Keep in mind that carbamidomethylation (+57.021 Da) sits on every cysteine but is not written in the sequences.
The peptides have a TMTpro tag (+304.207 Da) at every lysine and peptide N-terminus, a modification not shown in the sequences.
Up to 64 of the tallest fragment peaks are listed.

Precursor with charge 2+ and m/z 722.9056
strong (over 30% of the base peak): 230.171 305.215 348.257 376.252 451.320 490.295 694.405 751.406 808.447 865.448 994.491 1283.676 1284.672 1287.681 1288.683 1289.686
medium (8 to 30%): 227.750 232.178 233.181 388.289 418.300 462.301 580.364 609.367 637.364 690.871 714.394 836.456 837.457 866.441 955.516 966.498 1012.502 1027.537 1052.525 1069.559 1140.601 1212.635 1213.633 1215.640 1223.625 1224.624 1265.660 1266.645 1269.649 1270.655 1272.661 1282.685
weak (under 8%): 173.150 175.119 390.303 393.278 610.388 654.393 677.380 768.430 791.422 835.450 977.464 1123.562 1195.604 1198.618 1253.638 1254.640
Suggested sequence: ANFNNEK (prob. 0.99)
Modifications: only the fixed ones; Calculated mass: 1443.7967 Da; Error: -0.1 ppm; Share of listed intensity explained: 44%; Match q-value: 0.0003; Order not fixed by the main ion series: none
Assignments: {"451.32": "y1", "580.36": "y2", "694.41": "y3", "808.45": "y4", "955.52": "y5", "1069.56": "y6", "376.25": "b1", "490.30": "b2", "637.36": "b3", "751.41": "b4", "865.45": "b5", "994.49": "b6", "677.38": "y3-NH3", "791.42": "y4-NH3", "1052.53": "y6-NH3", "977.46": "b6-NH3", "348.26": "a1", "462.30": "a2", "609.37": "a3", "837.46": "a5", "966.50": "a6", "714.39": "p-NH3++", "305.22": "cleaved tag"}

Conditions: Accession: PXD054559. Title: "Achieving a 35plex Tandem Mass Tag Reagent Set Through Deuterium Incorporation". The sample originates from Homo sapiens. Sample conditions: material: cells. The proteins were cleaved with trypsin. Which fragmentation method? HCD.